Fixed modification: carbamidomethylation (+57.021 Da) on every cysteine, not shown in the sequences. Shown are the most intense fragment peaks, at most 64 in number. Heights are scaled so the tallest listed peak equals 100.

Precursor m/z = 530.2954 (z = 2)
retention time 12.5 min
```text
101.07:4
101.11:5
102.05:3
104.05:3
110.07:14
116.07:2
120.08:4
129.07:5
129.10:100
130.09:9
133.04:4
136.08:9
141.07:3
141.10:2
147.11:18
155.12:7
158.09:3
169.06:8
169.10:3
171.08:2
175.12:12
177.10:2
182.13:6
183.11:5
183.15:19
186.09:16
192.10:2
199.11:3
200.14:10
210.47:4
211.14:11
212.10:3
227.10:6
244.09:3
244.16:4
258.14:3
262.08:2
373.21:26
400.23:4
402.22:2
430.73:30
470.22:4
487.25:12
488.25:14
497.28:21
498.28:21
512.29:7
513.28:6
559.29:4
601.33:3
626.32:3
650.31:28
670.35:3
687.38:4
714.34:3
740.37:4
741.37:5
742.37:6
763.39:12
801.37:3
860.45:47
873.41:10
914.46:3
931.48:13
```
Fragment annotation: 147.11 is y1 | 373.21 is y3 | 487.25 is y4 | 650.31 is y5 | 763.39 is y6 | 860.45 is y7 | 430.73 is y7^2 | 931.48 is y8 | 200.14 is b2 | 687.38 is b6 | 129.10 is y1-H2O | 130.09 is y1-NH3 | 258.14 is y2-H2O | 470.22 is y4-NH3 | 914.46 is y8-NH3 | 182.13 is b2-H2O | 183.11 is b2-NH3 | 670.35 is b6-NH3 | 101.11 is a1 | 141.10 is int AP-CO | 169.10 is int AP | 183.15 is int PI-CO | 199.11 is int PE-CO | 211.14 is int PI | 212.10 is int NP | 227.10 is int PE | 488.25 is int PIYN | 714.34 is int PIYNPE | 102.05 is imm. E | 136.08 is imm. Y
Potential peptides:
  KAPIYNPEK (prob. 0.99)
Mods: none
Molecular formula: C49H78N12O14
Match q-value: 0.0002
Precursor neutral mass: 1058.576 Da
Stretches of unproven order: P7-E8

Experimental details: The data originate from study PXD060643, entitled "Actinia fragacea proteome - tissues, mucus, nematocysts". Sample from Actinia fragacea. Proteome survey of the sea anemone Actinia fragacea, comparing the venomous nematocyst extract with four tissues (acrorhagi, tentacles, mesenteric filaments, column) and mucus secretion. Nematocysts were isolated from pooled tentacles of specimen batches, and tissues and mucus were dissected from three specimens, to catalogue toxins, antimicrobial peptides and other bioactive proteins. The sample: extract: SDT buffer protein extract, trypsin digest. Proteins were cut into peptides with trypsin. The measurements were made on Q Exactive HF.